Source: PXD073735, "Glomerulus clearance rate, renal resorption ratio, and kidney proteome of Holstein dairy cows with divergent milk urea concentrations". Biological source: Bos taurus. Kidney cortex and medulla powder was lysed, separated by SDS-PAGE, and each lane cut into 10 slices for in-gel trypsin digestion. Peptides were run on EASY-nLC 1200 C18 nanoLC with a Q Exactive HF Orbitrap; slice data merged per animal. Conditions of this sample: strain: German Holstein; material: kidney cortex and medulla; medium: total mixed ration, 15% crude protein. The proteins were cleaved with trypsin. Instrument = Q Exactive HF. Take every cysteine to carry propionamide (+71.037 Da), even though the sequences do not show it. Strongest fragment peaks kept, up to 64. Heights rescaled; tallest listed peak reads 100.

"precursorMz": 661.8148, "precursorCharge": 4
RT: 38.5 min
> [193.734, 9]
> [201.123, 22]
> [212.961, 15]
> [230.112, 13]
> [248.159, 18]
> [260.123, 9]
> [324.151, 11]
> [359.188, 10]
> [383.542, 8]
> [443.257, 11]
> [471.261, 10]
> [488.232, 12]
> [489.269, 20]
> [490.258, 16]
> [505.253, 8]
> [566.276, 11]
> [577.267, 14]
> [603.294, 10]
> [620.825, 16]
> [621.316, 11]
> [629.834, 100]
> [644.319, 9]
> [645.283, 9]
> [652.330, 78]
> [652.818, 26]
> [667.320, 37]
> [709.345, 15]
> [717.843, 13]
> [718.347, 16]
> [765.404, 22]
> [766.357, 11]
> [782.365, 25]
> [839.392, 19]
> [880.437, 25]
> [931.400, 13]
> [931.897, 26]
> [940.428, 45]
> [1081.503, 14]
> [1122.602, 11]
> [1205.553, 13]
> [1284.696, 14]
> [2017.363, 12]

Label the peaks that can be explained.
230.112 -> b(2), 248.159 -> y(2), 359.188 -> y(3)-H2O, 488.232 -> y(4)-NH3, 505.253 -> y(4), 603.294 -> b(10) 2+, 652.330 -> y(5), 667.320 -> b(11) 2+, 709.345 -> b(12)-NH3 2+, 717.843 -> b(12) 2+, 718.347 -> b(12) 2+ isotope, 765.404 -> y(6), 782.365 -> b(13) 2+, 839.392 -> b(14) 2+, 880.437 -> y(7), 931.400 -> b(16)-H2O 2+, 931.897 -> b(16)-NH3 2+, 940.428 -> b(16) 2+, 1081.503 -> y(9)

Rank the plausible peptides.
TQLHEERPDVQTENSDIFQETK
P(correct): 0.99
Alternative assignments: nothing close